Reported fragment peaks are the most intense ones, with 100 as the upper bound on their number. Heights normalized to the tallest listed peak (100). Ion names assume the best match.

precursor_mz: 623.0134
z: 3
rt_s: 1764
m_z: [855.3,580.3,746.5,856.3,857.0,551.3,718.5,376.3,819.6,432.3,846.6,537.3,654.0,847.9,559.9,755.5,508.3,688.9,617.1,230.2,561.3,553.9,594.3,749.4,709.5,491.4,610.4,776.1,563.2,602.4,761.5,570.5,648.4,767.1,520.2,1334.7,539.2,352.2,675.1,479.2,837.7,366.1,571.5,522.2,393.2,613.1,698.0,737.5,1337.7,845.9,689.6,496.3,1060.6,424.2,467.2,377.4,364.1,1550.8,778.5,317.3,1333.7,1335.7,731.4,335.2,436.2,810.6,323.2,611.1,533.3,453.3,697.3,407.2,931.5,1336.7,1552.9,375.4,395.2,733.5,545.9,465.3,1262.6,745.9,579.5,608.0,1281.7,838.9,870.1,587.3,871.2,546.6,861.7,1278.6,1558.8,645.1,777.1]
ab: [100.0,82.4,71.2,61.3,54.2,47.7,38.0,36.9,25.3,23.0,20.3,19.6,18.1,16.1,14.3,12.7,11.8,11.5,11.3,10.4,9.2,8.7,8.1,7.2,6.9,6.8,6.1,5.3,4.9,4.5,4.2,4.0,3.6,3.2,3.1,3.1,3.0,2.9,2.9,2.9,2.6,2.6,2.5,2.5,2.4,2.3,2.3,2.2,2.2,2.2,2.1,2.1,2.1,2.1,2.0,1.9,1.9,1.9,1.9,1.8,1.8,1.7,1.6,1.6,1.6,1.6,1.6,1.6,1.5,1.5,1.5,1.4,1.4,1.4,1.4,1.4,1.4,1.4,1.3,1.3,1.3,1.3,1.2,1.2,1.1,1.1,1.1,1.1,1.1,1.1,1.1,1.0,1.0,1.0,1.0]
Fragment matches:
m/z 376.3: y1
m/z 491.4: y2
m/z 749.4: y4
m/z 553.9: y5++
m/z 610.4: y6++
m/z 654.0: y7++
m/z 718.5: y8++
m/z 776.1: y9++
m/z 432.3: b2
m/z 561.3: b3
m/z 648.4: b4
m/z 761.5: b5
m/z 559.9: b6++
m/z 688.9: b8++
m/z 746.5: b9++
m/z 602.4: y3-H2O
m/z 709.5: y8-H2O++
m/z 767.1: y9-H2O++
m/z 737.5: b9-H2O++
m/z 551.3: b6-H2O++ or b6-NH3++
m/z 617.1: p-H2O+++
m/z 377.4: y1 M+1
Rank 1: (tmt)-SDESIK(tmt)EEDK(tmt)
Probability correct: 0.99
Modified residues: a TMT 6/10/11-plex tag on the N-terminus, a TMT 6/10/11-plex tag on K6 and a TMT 6/10/11-plex tag on K10 | Molecular formula: C71[13C]12H138N15[15N]3O29 | Calculated monoisotopic mass: 1866.0191 Da | Precursor mass error: -0.4 ppm | Explained intensity: 39% | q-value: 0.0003 | From protein: DNA (cytosine-5)-methyltransferase 1 (DNMT1, P26358) | Location: 189-198

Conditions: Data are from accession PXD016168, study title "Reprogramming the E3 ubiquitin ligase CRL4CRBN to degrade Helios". organism=Homo sapiens. Conditions of this sample: run type: fraction series; strain: Jurkat; material: cells; health: T-cell acute lymphoblastic leukemia cell line; time: 4 hours; tmt channels: vehicle (DMSO) x3, ALV1 1 µM, ALV2 1 µM; fraction: 23. The proteins had been digested by trypsin. Instrument and fragmentation method: Orbitrap Fusion Lumos, CID. Fragments were measured at unit resolution, so match them within 0.5 m/z.